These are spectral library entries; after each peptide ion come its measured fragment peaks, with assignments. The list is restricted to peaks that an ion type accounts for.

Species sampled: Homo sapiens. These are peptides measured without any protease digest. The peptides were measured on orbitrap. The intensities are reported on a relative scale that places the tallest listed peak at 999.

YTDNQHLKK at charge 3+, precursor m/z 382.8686
84.045 28 imm. Q-NH3
84.081 149 imm. K-NH3
86.097 11 imm. L/I
87.056 16 imm. N
88.040 16 imm. D
101.071 13 imm. Q
110.072 58 imm. H
129.102 179 y(1)-H2O
130.086 82 y(1)-NH3
136.075 999 imm. Y
147.113 117 y(1)
189.087 37 internal-TD-CO
217.082 41 internal-TD
230.078 16 internal-DN
237.123 73 a(2)
242.187 19 internal-LK
243.109 10 internal-NQ
251.150 31 internal-HL
257.197 23 y(2)-H2O
265.120 18 b(2)
275.207 67 y(2)
379.245 15 internal-HLK
380.170 22 internal-NQH
388.292 35 y(3)
432.738 14 y(7)-H2O++
483.755 15 y(8)-NH3++
493.254 24 internal-NQHL
495.192 35 internal-DNQH
525.351 63 y(4)
636.381 20 y(5)-NH3
653.416 24 y(5)
750.427 58 y(6)-NH3
767.451 153 y(6)
865.448 47 y(7)-NH3
882.481 172 y(7)
983.526 230 y(8)
1146.591 107 precursor
Estimated probability: 0.99